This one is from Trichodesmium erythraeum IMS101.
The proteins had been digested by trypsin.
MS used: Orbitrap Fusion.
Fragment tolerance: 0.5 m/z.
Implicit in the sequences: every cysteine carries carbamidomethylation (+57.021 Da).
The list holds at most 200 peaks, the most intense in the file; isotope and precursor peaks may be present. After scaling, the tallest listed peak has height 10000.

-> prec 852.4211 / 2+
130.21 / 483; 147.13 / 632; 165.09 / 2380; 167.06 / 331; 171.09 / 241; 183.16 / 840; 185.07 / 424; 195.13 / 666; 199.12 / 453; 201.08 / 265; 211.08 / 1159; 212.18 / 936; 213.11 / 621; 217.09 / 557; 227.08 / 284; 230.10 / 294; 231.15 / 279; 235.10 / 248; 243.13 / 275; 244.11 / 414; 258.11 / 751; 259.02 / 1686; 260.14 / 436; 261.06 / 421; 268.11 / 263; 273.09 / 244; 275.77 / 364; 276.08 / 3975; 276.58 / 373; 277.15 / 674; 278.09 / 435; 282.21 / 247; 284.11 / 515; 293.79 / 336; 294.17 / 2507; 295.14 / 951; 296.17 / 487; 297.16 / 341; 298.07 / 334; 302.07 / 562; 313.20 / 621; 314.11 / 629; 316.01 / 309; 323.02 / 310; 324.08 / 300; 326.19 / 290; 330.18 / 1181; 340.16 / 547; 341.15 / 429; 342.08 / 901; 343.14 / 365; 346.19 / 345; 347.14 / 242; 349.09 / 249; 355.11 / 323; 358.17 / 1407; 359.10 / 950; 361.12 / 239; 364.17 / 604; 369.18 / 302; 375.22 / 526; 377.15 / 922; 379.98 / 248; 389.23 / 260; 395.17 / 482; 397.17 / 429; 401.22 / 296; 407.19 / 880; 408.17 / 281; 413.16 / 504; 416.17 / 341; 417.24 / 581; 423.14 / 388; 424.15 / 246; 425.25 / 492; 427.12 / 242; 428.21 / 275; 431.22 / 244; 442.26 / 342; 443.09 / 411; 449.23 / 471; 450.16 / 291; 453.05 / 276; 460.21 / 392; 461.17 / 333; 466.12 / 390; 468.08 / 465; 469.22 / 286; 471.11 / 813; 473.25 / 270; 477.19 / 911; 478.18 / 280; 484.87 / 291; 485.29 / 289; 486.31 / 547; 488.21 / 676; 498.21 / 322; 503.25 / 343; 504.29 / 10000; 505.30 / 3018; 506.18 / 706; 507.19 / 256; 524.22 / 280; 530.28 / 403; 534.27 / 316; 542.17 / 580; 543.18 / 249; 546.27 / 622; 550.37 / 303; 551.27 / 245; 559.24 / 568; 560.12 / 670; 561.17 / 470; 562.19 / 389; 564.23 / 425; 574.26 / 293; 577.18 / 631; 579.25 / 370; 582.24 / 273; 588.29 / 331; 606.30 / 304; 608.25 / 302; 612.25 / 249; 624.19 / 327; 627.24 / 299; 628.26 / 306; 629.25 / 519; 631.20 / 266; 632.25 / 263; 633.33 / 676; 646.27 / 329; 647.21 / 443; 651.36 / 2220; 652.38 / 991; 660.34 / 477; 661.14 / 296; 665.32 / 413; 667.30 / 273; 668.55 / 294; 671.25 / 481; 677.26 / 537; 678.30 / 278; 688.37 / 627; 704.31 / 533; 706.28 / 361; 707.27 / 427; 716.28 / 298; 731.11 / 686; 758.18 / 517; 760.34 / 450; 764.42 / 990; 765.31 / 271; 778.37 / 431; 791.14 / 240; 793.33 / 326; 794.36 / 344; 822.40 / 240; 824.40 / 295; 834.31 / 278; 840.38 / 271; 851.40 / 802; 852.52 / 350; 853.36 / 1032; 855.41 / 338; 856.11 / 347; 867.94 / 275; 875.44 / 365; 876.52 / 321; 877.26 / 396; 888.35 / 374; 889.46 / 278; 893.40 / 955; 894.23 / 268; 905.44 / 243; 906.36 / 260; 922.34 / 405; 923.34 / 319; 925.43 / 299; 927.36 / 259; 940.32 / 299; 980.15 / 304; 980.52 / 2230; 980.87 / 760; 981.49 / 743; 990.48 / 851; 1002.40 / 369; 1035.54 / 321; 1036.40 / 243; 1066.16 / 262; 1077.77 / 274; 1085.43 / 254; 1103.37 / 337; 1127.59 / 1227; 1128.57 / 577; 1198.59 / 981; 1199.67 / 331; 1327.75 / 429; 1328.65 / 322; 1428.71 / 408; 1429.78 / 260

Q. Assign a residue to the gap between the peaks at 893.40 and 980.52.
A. Spacing 87.12 -> serine (S), residue mass 87.03.

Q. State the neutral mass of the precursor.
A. 1702.828 Da = 2 × (m/z − 1.00728).

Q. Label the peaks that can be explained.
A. {"147.13": "y1 +K", "294.17": "y2 +F", "407.19": "y3 +L", "504.29": "y4 +P", "651.36": "y5 +F", "764.42": "y6 +L", "893.40": "y7 +E", "980.52": "y8 +S", "1127.59": "y9 +F", "1198.59": "y10 +A", "1327.75": "y11 +E", "1428.71": "y12 +T", "276.08": "b2 +M(ox)Q", "377.15": "b3 +T", "577.18": "b5 +EA", "940.32": "b8 +FSE", "486.31": "y4-H2O", "875.44": "y7-H2O", "258.11": "b2-H2O", "259.02": "b2-NH3", "488.21": "b4-H2O", "559.24": "b5-H2O", "706.28": "b6-H2O", "707.27": "b6-NH3", "793.33": "b7-H2O", "922.34": "b8-H2O", "349.09": "a3", "408.17": "y3 isotope", "505.30": "y4 isotope", "652.38": "y5 isotope", "765.31": "y6 isotope", "894.23": "y7 isotope", "1128.57": "y9 isotope", "1199.67": "y10 isotope", "1328.65": "y11 isotope", "1429.78": "y12 isotope"}

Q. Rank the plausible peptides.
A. M(ox)QTEAFSELFPLFK
How sure: 99%